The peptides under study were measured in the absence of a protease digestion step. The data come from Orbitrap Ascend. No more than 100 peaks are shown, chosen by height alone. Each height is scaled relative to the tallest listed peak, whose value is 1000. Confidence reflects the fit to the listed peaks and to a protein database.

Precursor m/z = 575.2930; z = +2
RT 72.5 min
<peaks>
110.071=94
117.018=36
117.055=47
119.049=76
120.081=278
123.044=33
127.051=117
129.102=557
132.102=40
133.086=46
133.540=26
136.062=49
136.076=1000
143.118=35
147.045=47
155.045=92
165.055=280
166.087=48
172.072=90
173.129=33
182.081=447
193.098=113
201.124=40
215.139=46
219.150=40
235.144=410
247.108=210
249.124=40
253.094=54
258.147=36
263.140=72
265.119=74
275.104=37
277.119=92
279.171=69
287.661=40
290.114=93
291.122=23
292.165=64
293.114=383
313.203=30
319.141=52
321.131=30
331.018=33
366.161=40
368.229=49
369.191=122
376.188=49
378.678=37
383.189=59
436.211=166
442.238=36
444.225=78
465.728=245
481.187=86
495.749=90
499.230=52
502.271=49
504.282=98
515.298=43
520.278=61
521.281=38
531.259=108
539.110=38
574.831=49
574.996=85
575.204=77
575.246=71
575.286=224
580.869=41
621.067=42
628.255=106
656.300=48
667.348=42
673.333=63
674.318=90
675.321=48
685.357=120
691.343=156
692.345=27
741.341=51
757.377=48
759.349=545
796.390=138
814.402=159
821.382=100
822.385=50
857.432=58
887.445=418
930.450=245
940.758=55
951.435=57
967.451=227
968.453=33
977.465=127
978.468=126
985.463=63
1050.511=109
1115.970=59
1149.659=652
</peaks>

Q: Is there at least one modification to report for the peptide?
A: No modifications to list.

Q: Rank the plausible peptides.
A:
  VYKPMHDFL, probability 99%

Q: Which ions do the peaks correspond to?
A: 110.071 is H immonium, 120.081 is F immonium, 132.102 is y1+, 136.076 is Y immonium, 235.144 is a2+, 263.140 is b2+, 279.171 is y2+, 366.161 is internal PMH, 376.188 is y3-H2O+, 436.211 is b7++, 444.225 is y7++, 481.187 is internal PMHD, 531.259 is y4+, 628.255 is internal PMHDF, 741.341 is y6-H2O+, 759.349 is y6+, 887.445 is y7+, 1050.511 is y8+

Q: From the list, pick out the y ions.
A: y1, y2, y4, y6, y7 and y8.

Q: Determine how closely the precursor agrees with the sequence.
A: From the calculated m/z, 575.2917, an error of +2.3 ppm follows.

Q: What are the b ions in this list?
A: b2 and b7.

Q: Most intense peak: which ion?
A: The signal at m/z 136.076 corresponds to Y immonium, namely the immonium ion of tyrosine.